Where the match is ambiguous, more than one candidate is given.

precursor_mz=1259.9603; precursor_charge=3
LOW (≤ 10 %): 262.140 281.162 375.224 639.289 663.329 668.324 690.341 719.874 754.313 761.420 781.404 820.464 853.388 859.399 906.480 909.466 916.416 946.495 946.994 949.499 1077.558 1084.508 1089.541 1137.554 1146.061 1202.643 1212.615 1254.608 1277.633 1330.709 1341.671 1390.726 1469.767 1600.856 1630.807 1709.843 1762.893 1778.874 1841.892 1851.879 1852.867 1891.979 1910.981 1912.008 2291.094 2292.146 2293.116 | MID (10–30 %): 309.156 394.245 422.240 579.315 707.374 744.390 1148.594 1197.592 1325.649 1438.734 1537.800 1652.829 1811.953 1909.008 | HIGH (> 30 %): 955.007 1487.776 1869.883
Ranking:
1) VTTFGESHGPALGAIVDGC(+57.02)PPNIPLEAQEIQGFLDK (almost certain)
Elemental formula: C168H261N43O54S; Error: -3.4 ppm; Bond coverage: 24 of 35; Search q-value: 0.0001; From protein: Chorismate synthase (aroC, A0A3G8M6P7); Protein positions: 12-47; Neutral mass: 3776.859 Da
Labelled peaks: 262.140 -> y2 +DK; 375.224 -> y3 +L; 579.315 -> y5 +GF; 707.374 -> y6 +Q; 820.464 -> y7 +I; 949.499 -> y8 +E; 1077.558 -> y9 +Q; 1148.594 -> y10 +A; 1277.633 -> y11 +E; 1390.726 -> y12 +L; 1487.776 -> y13 +P; 744.390 -> y13(2+); 1600.856 -> y14 +I; 1811.953 -> y16 +PN; 906.480 -> y16(2+); 1909.008 -> y17 +P; 955.007 -> y17(2+); 859.399 -> b8; 916.416 -> b9 +G; 1084.508 -> b11 +PA; 1197.592 -> b12 +L; 1254.608 -> b13 +G; 1325.649 -> b14 +A; 663.329 -> b14(2+); 1438.734 -> b15 +I; 719.874 -> b15(2+); 1537.800 -> b16 +V; 1652.829 -> b17 +D; 1709.843 -> b18 +G; 1869.883 -> b19 +C(+57.02); 1146.061 -> b23(2+); 690.341 -> y6-17; 1469.767 -> y13-18; 1891.979 -> y17-17; 946.495 -> y17-17(2+); 1851.879 -> b19-18; 1137.554 -> b23-17(2+); 1841.892 -> a19; 309.156 -> internal PPN; 422.240 -> internal PPNI; 668.324 -> internal PLEAQE; 946.994 -> y17-17(2+) iso1; 1852.867 -> b19-18 iso1

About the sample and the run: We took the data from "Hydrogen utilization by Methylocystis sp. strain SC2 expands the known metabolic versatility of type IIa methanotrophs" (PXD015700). Sampled organism(s): Methylocystis hydrogenophila. Sample conditions: strain: SC2; material: cells. The protease here was trypsin. The instrument in this experiment was Q Exactive.